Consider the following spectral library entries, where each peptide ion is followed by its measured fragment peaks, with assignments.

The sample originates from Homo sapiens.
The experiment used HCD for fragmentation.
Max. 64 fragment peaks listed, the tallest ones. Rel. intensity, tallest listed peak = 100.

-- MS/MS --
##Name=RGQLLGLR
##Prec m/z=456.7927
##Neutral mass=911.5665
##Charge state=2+
# Mass,Abundance,ion
110.0722,10,
112.0878,7,immonium R-NH3
115.0874,6,
116.0713,4,
120.0815,8,
129.1031,5,
136.0765,4,
140.0825,1,
143.1189,4,int LG-CO
147.1134,3,
154.0981,2,
157.1095,9,y1-H2O
158.0932,17,y1-NH3
169.1094,4,
171.1135,3,int LG
175.1199,53,y1
197.1043,7,b2-NH3
201.1244,5,
209.1046,2,
271.1777,6,y2-NH3
283.1429,4,
288.2045,2,y2
313.1931,3,b6^2+
325.1645,3,b3-NH3
328.1989,11,y3-NH3
342.1887,7,b3
345.2251,6,y3
396.2266,2,
410.2518,3,
425.7896,2,
427.2743,13,
427.7703,4,
428.2827,14,
435.7810,3,
438.2500,5,b4-NH3
439.2781,2,
439.7668,3,
441.2840,3,y4-NH3
447.7882,8,precursor-H2O^2+
448.2799,100,precursor-NH3^2+
450.7599,11,
523.3369,3,
540.3649,10,a5
551.3329,4,b5-NH3
554.8089,6,
568.3594,18,b5
571.3959,8,y5
597.3843,5,a6
608.3555,10,b6-NH3
612.3237,8,
625.3811,36,b6
693.4449,7,
699.4528,7,y6
710.4706,33,a7
721.4368,4,b7-NH3
738.4650,23,b7
746.4146,5,
755.4968,2,
756.4761,36,y7
756.6136,1,
766.4663,2,
829.3990,3,
853.5276,19,
883.4835,2,
Confidence: high

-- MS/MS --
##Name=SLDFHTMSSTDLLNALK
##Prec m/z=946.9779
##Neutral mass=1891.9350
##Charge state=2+
# Mass,Abundance,ion
101.0715,18,
110.0718,100,immonium H
120.0813,47,immonium F
129.1026,59,y1-H2O
130.0865,32,y1-NH3
136.0759,36,
138.0553,12,
147.1130,63,y1
159.0919,35,
173.1288,43,a2
175.1194,32,
186.0880,12,int NA
201.1239,35,b2
215.1394,12,
228.1342,46,int LN
239.1138,16,int HT
260.1972,32,y2
285.1346,27,int FH
299.1715,17,int LNA
301.1295,14,
316.1511,53,b3
331.2343,21,y3
445.2775,31,y4
558.3644,15,y5
572.2852,43,a5
588.3271,14,
600.2778,39,b5
603.8190,14,
611.7551,17,b11^2+
656.7924,12,
657.2980,17,
659.3389,18,
671.4473,24,y6
683.3148,14,b6-H2O
701.3237,29,b6
702.3381,16,
706.8637,14,y13-H2O^2+
715.8707,14,y13^2+
720.8386,47,
725.3846,24,
780.3974,13,y14-H2O^2+
909.5168,16,
918.4997,14,
931.9694,31,
937.9681,18,precursor-H2O^2+
938.4692,26,precursor-NH3^2+
974.5406,12,
1038.5436,12,
1061.5903,29,y10
1066.5686,16,
1078.5190,13,
1137.6163,19,
1192.6238,37,y11
1204.5000,13,b11-H2O
1206.6390,82,
1222.5066,36,b11
1279.6787,27,
1293.6775,53,y12
1334.6848,14,
1335.6128,24,
1402.7286,25,
1403.7103,16,
1430.7080,14,
1449.7006,18,
Confidence: high

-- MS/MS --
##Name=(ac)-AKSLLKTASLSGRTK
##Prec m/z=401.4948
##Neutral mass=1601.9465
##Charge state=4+
# Mass,Abundance,ion
114.0557,6,b1
129.1026,100,y1-H2O
145.0975,17,int TA-CO
153.1026,2,
171.1130,5,
173.0921,14,int TA
173.1287,25,int SL-CO
197.1648,5,
201.1240,9,int SL
242.1133,3,int TAS-H2O
242.1501,5,b2
242.1867,6,int LK
254.1500,2,
260.1243,5,int TAS
266.1865,2,
274.6613,13,y5^2+
301.8423,2,
311.1720,14,b3-H2O
329.1825,8,b3
329.2181,3,int KSL
331.2028,3,y6^2+
333.1865,4,
344.5331,4,
361.7321,2,
365.7135,2,y7-H2O^2+
370.2076,5,
374.7184,12,y7^2+
388.2199,6,int KTAS
396.9911,5,precursor-H2O^4+
397.2415,14,precursor-NH3^4+
397.4919,6,precursor-NH3^4+ M+1
410.2387,15,y8^2+
414.2705,5,int LKTA
420.2208,10,
424.2556,10,b4-H2O
442.2565,13,
443.2691,5,y4-H2O
444.2614,3,y4-NH3
451.7579,5,y9-H2O^2+
454.6081,6,y13^3+
460.7622,19,y9^2+
461.2828,34,y4
462.7791,6,b9-H2O^2+
471.7853,4,b9^2+
491.3032,3,
491.9631,2,
497.3062,3,y14^3+
524.8104,9,y10^2+
527.3553,7,a5
530.3043,11,y5-H2O
531.2935,12,y5-NH3
537.3402,5,b5-H2O
548.3159,93,y5
555.3490,9,b5
581.8566,5,
614.3904,2,
620.3386,2,
661.4011,20,y6
691.3691,2,
701.4242,3,
730.4208,2,y7-H2O
748.4327,28,y7
819.4737,12,y8
920.5213,9,y9
Confidence: high

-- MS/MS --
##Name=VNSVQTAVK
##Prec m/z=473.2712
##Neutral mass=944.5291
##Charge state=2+
# Mass,Abundance,ion
110.0711,2,
120.0805,10,
127.0866,6,
129.1023,17,y1-H2O
130.0859,9,y1-NH3
141.1021,3,
147.1127,21,y1
159.1127,3,
169.0970,22,
186.1233,9,a2
197.0919,29,b2-NH3
202.0819,6,int NS
212.1019,2,int QT-H2O
214.1183,31,b2
230.1128,3,int QT
231.0964,2,
246.1802,9,y2
249.1207,3,
256.1279,4,
257.0631,8,
266.1133,3,
283.1397,17,b3-H2O
284.1230,3,b3-NH3
301.1491,15,b3
308.9710,20,
310.9680,3,
317.2188,14,y3
337.1866,7,
341.1814,2,
354.2125,2,
355.1961,27,
382.2082,8,b4-H2O
383.1932,2,b4-NH3
392.2213,2,
400.2167,6,b4
406.6066,3,
414.7302,8,y8-H2O^2+
416.2115,3,int SVQT
418.2660,24,y4
451.2304,3,
456.2538,7,
469.2402,12,
487.2517,3,
511.2849,2,
528.3094,11,y5-H2O
529.3002,18,y5-NH3
546.3243,41,y5
566.2588,2,
568.3030,6,
575.2308,2,
583.2854,3,
585.3007,22,
636.8073,3,
645.3967,24,y6
683.3418,3,b7-NH3
698.3869,2,
732.4235,100,y7
735.4147,2,
742.4103,6,
811.4266,2,
812.4137,2,
828.4528,11,y8-H2O
829.4432,23,y8-NH3
846.4653,53,y8
Confidence: high